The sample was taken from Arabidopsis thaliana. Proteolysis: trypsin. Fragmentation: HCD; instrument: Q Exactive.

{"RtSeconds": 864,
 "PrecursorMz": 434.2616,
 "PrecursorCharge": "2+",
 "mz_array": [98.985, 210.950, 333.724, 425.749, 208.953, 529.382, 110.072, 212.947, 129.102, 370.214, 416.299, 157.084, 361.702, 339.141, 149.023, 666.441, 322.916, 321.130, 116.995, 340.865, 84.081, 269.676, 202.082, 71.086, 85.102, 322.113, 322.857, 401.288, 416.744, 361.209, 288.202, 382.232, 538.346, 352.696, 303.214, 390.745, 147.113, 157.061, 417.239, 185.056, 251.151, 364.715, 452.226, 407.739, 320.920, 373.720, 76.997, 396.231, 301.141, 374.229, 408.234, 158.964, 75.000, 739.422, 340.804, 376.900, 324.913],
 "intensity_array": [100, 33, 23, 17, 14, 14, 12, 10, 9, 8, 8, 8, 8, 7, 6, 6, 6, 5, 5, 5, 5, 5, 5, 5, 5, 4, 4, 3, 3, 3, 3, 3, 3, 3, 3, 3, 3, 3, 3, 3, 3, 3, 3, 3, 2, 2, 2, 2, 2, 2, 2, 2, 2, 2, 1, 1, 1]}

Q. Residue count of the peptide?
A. Residue count: 7.

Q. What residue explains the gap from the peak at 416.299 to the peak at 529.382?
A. The difference is 113.083, which corresponds to leucine or isoleucine (L/I), residue mass 113.084.

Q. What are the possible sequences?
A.
#1 SNHLLRK	99%

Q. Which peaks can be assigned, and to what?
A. 84.08 [Imm-K-NH3]; 110.07 [Imm-H]; 129.10 [y1-H2O]; 147.11 [y1]; 185.06 [b2-NH3]; 202.08 [b2]; 303.21 [y2]; 321.13 [b3-H2O]; 322.11 [b3-NH3]; 333.72 [y5++]; 339.14 [b3]; 352.70 [b6-NH3++]; 361.21 [b6++]; 382.23 [y6-NH3++]; 390.75 [y6++]; 416.30 [y3]; 425.75 [precursor-NH3++]; 452.23 [b4]; 529.38 [y4]; 666.44 [y5]

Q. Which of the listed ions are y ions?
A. y1, y2, y3, y4, y5 and y6.

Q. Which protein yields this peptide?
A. Small ribosomal subunit protein eS8z (RPS8A, Q93VG5), residues 153 to 159.

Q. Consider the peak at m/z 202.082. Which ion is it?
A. m/z 202.082 is due to b2, that is, the first 2 residues (SN), charge 1+.

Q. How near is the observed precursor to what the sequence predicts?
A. m/z calculated: 434.2616. Resulting error: 0.0 ppm.